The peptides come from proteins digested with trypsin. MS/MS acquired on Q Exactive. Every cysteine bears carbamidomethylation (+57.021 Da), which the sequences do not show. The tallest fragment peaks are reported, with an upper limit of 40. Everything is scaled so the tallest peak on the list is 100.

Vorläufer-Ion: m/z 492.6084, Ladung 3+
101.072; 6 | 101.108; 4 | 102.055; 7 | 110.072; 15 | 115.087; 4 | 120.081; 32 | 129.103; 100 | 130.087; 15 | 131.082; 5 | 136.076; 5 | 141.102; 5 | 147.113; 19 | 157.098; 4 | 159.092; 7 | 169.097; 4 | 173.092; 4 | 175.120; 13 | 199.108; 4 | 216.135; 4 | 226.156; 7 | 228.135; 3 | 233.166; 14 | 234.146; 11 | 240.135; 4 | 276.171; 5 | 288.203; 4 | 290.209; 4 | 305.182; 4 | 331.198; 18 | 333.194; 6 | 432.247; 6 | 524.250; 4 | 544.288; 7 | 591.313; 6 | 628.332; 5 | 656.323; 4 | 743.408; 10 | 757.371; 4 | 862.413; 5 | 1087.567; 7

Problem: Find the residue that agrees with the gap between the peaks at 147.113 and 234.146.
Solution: The observed gap, 87.033, agrees with the residue mass of serine (S), 87.032.

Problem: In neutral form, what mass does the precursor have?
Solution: 1474.803 Da, i.e. (m/z − 1.00728) × 3.

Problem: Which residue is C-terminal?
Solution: Lysine (K).

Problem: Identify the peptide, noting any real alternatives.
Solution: LFKPKDESVTPSK - 0.99

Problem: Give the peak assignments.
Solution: 101.108 Imm-K, 102.055 Imm-E, 120.081 Imm-F, 129.103 y1-18, 130.087 y1-17, 147.113 y1, 157.098 y3-18(2+), 216.135 y2-18, 233.166 a2, 234.146 y2, 331.198 y3, 432.247 y4, 544.288 y10(2+), 656.323 internal PKDESV, 862.413 y8, 1087.567 y10